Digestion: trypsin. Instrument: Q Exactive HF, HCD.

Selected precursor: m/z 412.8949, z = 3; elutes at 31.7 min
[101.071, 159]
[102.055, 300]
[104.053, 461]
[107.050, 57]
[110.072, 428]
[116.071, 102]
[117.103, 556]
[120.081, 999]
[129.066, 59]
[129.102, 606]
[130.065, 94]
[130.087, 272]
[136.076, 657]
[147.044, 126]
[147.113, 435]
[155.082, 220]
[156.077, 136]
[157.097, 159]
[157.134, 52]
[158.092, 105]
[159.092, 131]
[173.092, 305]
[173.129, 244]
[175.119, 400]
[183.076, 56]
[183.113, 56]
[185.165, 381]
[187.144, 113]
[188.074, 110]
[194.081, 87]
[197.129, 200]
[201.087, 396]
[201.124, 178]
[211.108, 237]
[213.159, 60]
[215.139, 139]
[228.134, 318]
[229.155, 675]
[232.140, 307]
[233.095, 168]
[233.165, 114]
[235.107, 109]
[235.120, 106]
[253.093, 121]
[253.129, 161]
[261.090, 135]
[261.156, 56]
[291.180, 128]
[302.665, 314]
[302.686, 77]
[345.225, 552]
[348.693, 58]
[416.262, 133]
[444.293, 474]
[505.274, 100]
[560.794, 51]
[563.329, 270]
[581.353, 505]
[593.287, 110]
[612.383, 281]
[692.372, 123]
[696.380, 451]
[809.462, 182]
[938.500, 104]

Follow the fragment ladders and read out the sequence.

With m/z 412.8949 and charge 3+, the precursor has a neutral mass of 1235.663 Da.

y ladder as read from the C-terminus, with water plus a proton (19.018) as the base:
y1 175.119: +156.101 = R
y2 232.140: +57.021 = G
y3 345.225: +113.085 = L/I
y4 444.293: +99.068 = V
y5 581.353: +137.060 = H
y6 696.380: +115.027 = D
y7 809.462: +113.082 = L/I
y8 938.500: +129.038 = E
What is left from the last y ion to MH+: 298.17 = a gap (residues unknown)

So far the sequence reads [298.17 Da]ELDHVLGR, with masses in place of the unread parts. Mass does not tell L from I, so L stands for either.

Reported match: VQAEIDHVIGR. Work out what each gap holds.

VQA accounts for the 298.17 gap (calc. 298.164).
The whole peptide comes to 1235.662 Da, against 1235.663 measured.

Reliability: near certain
Assignments: y1 (175.119), y2 (232.140), y3 (345.225), y4 (444.293), y5 (581.353), y5^2 (291.180), y6 (696.380), y6^2 (348.693), y7 (809.462), y8 (938.500), y9^2 (505.274), b2 (228.134), y1-17 (158.092), y10-17^2 (560.794), b2-17 (211.108), immonium Q (101.071), immonium E (102.055), immonium H (110.072)